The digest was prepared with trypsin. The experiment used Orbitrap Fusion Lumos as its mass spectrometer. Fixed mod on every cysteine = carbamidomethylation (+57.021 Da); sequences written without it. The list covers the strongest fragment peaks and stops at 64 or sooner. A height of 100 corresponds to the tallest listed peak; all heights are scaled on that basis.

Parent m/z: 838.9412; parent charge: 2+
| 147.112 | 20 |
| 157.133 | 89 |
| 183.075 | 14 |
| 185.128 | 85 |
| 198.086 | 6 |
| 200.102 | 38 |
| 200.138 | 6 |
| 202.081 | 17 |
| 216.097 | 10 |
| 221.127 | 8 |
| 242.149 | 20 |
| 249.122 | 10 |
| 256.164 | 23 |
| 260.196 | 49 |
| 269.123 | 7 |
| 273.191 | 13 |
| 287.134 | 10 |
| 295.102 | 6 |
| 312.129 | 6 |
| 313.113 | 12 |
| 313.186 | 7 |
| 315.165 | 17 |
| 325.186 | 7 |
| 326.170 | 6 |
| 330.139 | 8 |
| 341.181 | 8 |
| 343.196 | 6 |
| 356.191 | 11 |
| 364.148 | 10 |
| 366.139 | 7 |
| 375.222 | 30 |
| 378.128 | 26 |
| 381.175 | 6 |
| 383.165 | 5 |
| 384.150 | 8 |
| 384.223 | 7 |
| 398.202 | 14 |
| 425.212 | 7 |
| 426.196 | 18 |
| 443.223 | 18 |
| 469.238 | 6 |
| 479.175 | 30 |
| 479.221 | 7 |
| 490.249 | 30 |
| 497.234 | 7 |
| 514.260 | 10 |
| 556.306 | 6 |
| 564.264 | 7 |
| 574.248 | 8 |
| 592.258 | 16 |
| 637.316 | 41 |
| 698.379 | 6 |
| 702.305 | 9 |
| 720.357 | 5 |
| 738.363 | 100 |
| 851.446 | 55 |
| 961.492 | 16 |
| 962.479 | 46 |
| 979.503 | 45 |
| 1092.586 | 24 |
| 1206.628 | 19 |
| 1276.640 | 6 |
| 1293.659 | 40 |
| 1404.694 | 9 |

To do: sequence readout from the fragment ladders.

The precursor at m/z 838.9412, charge 2+, has a neutral mass of 1675.868 Da.

y-ion ladder, read starting at the C-terminus, from H2O plus a proton (19.018):
y1 147.112: +128.094 = K
y2 260.196: +113.084 = L/I
y3 375.222: +115.026 = D
y4 490.249: +115.027 = D
y5 637.316: +147.067 = F
y6 738.363: +101.047 = T
y7 851.446: +113.083 = L/I
y8 979.503: +128.057 = Q
y9 1092.586: +113.083 = L/I
y10 1206.628: +114.042 = N
y11 1293.659: +87.031 = S
From the last y ion to the whole peptide (MH+): 383.22 = residues left unassigned

b-ion series, N-terminus onward, starting at 1.007 (a proton):
b2 185.128: +184.121 = tentatively A + L/I, order unknown
b3 256.164: +71.036 = A
b4 384.223: +128.059 = Q
b? 698.379: +314.156 = tentatively K + W, or Q + W, order unknown

From these steps alone: [184.121 Da]AQSNLQLTFDDLK. Leu and Ile weigh the same, so both are written L.

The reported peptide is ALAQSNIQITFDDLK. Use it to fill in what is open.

AL accounts for the 184.121 gap (calc. 184.121).
Its calculated mass is 1675.878 Da, and the precursor gives 1675.868.

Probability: 99%
Marked peaks:
738.363	y6
157.133	a2
185.128	b2
851.446	y7
260.196	y2
962.479	y8-NH3
979.503	y8
637.316	y5
1293.659	y11
200.102	int(AQ)
479.175	int(TFDD)
490.249	y4
375.222	y3
378.128	int(FDD)
1092.586	y9
256.164	b3
147.112	y1
242.149	int(IQ)
1206.628	y10
443.223	int(QSNI)
202.081	int(SN)
315.165	int(SNI)
961.492	y8-H2O
356.191	int(NIQ)
216.097	int(QS)
364.148	int(TFD)
287.134	int(AQS)
249.122	int(TF)
1404.694	y12-NH3
221.127	int(TF-CO)
330.139	int(QSN)
325.186	int(QIT-H2O)
313.186	int(LAQ)
269.123	int(AQS-H2O)
384.223	b4
343.196	int(QIT)
1276.640	y11-NH3
698.379	b7
198.086	int(QS-H2O)
312.129	int(QSN-H2O)
720.357	y6-H2O